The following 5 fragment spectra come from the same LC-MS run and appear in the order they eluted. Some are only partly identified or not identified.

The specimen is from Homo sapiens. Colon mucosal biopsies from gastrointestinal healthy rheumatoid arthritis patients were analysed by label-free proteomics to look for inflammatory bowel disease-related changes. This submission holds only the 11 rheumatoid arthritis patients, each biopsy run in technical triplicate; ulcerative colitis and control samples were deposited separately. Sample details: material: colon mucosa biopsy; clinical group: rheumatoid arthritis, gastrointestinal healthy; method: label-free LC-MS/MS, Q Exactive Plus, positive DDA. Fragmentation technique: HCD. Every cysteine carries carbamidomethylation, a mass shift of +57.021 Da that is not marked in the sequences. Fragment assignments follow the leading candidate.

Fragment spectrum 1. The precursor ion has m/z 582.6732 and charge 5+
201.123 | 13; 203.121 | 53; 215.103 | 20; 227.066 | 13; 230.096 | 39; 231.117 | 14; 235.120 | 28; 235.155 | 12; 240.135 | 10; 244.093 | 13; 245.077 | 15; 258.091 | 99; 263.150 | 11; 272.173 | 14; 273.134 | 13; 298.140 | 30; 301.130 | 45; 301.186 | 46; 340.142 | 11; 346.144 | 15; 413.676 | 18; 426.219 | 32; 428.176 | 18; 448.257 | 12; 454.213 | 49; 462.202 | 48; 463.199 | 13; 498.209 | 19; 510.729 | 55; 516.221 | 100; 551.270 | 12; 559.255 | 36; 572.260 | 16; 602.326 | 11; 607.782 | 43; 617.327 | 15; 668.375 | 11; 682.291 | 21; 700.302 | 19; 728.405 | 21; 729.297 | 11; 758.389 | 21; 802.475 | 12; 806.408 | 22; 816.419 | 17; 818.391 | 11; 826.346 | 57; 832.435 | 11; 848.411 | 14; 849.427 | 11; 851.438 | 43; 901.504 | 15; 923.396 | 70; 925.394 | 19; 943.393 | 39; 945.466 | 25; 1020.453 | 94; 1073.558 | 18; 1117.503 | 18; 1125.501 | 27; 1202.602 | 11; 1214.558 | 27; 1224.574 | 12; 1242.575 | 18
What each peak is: 272.173 is y2+ +PR, 729.297 is y5+ +CCH, 826.346 is y6+ +P, 413.676 is y6++, 923.396 is y7+ +P, 462.202 is y7++, 1020.453 is y8+ +P, 510.729 is y8++, 1117.503 is y9+ +P, 559.255 is y9++, 1214.558 is y10+ +P, 607.782 is y10++, 301.130 is b2+ +HY, 516.221 is b4+ +TN, 700.302 is b6+ +PS, 943.393 is b8+ +QD, 572.260 is b10++ +VT, 1242.575 is b11+ +V, 498.209 is b4-H2O+, 682.291 is b6-H2O+, 463.199 is b8-H2O++, 1125.501 is b10-H2O+, 1224.574 is b11-H2O+, 273.134 is a2+, 201.123 is int(VT), 215.103 is int(DV), 230.096 is int(PC-CO), 235.120 is int(HP), 244.093 is int(QD), 258.091 is int(PC), 428.176 is int(PSQD), 454.213 is int(VPCP)
Shortlist:
1. HYTNPSQDVTVPCPVPPPPPCCHPR 0.99
Chemical formula: C126H189N37O37S3; Error: +3.1 ppm

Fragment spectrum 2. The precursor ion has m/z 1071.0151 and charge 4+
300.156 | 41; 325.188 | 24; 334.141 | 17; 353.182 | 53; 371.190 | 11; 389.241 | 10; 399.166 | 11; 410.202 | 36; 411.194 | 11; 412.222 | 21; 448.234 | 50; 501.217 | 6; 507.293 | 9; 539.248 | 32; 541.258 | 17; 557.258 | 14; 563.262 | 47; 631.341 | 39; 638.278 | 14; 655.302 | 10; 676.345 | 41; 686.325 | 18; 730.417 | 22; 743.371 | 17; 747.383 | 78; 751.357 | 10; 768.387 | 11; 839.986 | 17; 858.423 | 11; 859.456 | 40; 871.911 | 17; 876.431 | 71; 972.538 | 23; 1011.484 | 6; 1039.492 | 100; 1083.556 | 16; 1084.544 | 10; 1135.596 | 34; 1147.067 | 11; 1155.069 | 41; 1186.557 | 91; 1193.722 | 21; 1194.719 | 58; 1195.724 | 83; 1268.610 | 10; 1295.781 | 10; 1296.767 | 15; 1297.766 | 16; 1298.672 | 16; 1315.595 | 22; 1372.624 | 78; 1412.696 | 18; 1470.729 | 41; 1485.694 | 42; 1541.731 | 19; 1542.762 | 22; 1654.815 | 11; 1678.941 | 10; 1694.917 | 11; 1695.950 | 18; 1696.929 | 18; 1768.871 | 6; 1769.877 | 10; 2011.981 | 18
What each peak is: 448.234 is y3+ +CLR, 563.262 is y4+ +D, 676.345 is y5+ +L, 747.383 is y6+ +A, 876.431 is y7+ +E, 1039.492 is y8+ +Y, 1186.557 is y9+ +F, 1315.595 is y10+ +E, 1372.624 is y11+ +G, 1485.694 is y12+ +L, 871.911 is y14++ +EQ, 858.423 is y7-H2O+, 300.156 is int(LGE), 334.141 is int(GEF), 412.222 is int(ADKP)
Shortlist:
1. FDVNDEKNWGLSVYADKPETTKEQLGEFYEALDCLR at M+1 0.85
Chemical formula: C190H283N47O64S

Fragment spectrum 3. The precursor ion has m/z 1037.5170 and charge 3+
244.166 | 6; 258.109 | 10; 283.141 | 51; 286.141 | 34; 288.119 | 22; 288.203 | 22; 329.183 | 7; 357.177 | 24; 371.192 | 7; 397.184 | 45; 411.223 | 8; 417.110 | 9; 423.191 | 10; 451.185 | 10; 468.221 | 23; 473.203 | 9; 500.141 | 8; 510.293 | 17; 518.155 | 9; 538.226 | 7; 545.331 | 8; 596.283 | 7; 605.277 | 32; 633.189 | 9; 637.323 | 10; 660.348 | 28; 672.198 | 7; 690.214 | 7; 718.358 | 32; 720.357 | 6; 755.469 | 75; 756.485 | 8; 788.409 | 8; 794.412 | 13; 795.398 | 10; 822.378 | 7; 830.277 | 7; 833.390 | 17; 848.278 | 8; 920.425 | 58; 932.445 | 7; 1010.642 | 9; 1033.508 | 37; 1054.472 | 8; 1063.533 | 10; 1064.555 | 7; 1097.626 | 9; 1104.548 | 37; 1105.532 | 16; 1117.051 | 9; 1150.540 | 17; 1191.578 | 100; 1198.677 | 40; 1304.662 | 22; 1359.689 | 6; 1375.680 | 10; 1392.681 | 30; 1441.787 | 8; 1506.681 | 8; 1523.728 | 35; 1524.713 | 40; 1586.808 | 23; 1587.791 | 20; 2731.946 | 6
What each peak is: 794.412 is y15++, 286.141 is b3+ +VAD, 357.177 is b4+ +A, 1063.533 is b11+, 1392.681 is b14+ +VDD, 1523.728 is b15+ +M, 1506.681 is b15-NH3+, 329.183 is a4+
Shortlist:
1. VADALTNAVAHVDDMPN[Deamidated]ALSALSDLHAHKL 0.40
2. VADALTNAVAHVDDMPNALSALSDLHAHKL at M+1 0.15

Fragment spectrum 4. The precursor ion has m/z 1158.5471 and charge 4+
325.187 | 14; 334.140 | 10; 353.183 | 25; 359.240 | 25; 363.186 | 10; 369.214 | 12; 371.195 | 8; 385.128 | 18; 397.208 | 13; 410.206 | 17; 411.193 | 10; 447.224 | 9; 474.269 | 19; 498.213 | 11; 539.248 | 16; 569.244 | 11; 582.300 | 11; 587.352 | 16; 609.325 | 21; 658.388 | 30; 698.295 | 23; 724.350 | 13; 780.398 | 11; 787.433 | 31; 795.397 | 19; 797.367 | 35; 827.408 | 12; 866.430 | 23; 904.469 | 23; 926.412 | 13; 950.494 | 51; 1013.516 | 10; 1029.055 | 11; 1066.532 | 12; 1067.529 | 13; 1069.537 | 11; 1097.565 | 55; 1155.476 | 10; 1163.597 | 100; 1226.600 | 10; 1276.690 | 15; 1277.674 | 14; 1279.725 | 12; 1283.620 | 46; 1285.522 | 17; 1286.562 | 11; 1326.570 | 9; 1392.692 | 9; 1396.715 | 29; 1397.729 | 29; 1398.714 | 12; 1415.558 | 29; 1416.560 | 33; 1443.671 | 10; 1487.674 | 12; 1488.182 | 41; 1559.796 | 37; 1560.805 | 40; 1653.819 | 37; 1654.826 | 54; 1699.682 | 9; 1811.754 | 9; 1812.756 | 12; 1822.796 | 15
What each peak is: 363.186 is y3+ +ESK, 609.325 is y5+ +FV, 724.350 is y6+ +D, 795.397 is y7+ +A, 866.430 is y8+ +A, 1066.532 is y10+ +SL, 1163.597 is y11+ +P, 582.300 is y11++, 1276.690 is y12+ +L, 1559.796 is y15+ +PAD, 780.398 is y15++, 1487.674 is y27++, 334.140 is int(ADF), 369.214 is int(PSLA), 371.195 is int(LAAD), 385.128 is int(SHC), 397.208 is int(PADL), 498.213 is int(SHCI), 1067.529 is y10+ 13C, 1488.182 is y27++ 13C, 1560.805 is y15+ 13C
Shortlist:
1. KLKECCEKPLLEKSHCIAEVENDEMPADLPSLAADFVESK at M+1 0.45
2. KLKECCEKPLLEKSHCIAEVEN[Deamidated]DEMPADLPSLAADFVESK 0.45
Deamidation and a 13C precursor both add about 1 Da.

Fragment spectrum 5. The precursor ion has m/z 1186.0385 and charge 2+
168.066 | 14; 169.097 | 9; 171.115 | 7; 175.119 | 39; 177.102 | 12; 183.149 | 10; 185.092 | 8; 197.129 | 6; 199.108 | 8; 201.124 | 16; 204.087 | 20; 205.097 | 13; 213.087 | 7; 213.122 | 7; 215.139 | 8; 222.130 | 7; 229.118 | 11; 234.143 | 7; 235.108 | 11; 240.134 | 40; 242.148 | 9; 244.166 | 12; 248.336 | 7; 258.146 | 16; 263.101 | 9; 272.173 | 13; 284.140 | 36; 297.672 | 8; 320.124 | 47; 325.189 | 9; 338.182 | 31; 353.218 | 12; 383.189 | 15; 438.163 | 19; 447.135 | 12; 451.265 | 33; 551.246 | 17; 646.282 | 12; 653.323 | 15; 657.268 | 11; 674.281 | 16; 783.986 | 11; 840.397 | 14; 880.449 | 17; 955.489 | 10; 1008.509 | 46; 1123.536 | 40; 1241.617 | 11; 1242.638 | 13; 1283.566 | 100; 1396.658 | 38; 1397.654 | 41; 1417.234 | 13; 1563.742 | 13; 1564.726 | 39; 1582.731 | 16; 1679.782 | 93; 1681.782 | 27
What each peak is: 175.119 is y1+ +R, 338.182 is y2+ +Y, 451.265 is y3+ +L, 653.323 is y5+ +SD, 880.449 is y7+ +NL, 1008.509 is y8+ +Q, 1123.536 is y9+ +D, 1283.566 is y10+ +C, 1396.658 is y11+ +I, 1582.731 is y12+ +W, 1679.782 is y13+ +P, 840.397 is y13++, 205.097 is b2+ +GF, 320.124 is b3+ +D, 1564.726 is y12-H2O+, 674.281 is b7-H2O+, 177.102 is a2+, 185.092 is int(N[Deamidated]P-CO), 201.124 is int(IS), 213.087 is int(N[Deamidated]P), 229.118 is int(DI), 235.108 is int(FD-CO), 240.134 is int(ISG-H2O), 258.146 is int(ISG), 263.101 is int(FD), 284.140 is int(PW), 1397.654 is y11+ 13C
Shortlist:
1. GFDISGN[Deamidated]PWICDQNLSDLYR 0.95
2. GFDISGNPWICDQNLSDLYR at M+1 0.05
Deamidation and a 13C precursor both add about 1 Da.
Chemical formula: C104H151N27O35S; Error: +1.6 ppm